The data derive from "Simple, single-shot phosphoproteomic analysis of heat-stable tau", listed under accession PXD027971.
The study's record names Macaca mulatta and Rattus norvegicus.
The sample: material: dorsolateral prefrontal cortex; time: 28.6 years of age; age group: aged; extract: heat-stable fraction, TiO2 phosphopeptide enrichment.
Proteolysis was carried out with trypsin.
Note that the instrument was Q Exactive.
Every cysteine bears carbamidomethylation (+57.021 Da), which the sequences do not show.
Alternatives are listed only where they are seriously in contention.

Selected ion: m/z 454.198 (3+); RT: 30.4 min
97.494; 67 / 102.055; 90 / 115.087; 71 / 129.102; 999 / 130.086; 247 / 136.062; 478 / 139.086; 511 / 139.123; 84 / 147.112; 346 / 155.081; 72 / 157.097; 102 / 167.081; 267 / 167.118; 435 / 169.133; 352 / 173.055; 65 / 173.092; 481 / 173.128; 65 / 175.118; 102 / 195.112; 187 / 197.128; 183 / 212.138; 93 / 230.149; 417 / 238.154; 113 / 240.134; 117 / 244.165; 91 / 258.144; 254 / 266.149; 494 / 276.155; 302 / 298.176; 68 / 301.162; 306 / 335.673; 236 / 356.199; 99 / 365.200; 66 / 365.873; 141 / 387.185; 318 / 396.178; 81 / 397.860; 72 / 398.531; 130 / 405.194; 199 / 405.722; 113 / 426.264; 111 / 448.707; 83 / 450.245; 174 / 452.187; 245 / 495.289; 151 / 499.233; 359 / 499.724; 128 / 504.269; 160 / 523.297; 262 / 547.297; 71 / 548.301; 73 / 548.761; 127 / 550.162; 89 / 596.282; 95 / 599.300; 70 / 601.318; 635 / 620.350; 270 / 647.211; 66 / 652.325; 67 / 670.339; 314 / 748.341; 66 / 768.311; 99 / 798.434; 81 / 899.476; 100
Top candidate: S(+79.97)PVTKS(+79.97)PVEEK
ID confidence: 99%
Modifications: phosphorylation on S1 and phosphorylation on S6
Chemical formula: C52H91N13O25P2
Calculated monoisotopic mass: 1359.5724 Da
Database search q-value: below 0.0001
Neutral mass: 1359.572 Da
Residues whose order the peaks leave open: none
Ion assignments:
y1: 147.112
y2: 276.155
y3: 405.194
y4: 504.269
y5: 601.318
y5++: 301.162
y6: 768.311
y7++: 448.707
y8++: 499.233
y9++: 548.761
y10+++: 398.531
y1-H2O: 129.102
y1-NH3: 130.086
y2-H2O: 258.144
y3-H2O: 387.185
y6-H3PO4: 670.339
y6-H3PO4++: 335.673
y7-H3PO4: 798.434
y8-H3PO4: 899.476
y8-H3PO4++: 450.245
y10-H3PO4++: 548.301
b2-H3PO4: 167.081
b3-H3PO4: 266.149
b5-H3PO4: 495.289
internal PV-CO: 169.133
internal PV: 197.128
internal TK-H2O: 212.138
internal TK: 230.149
internal PVT: 298.176
immonium E: 102.055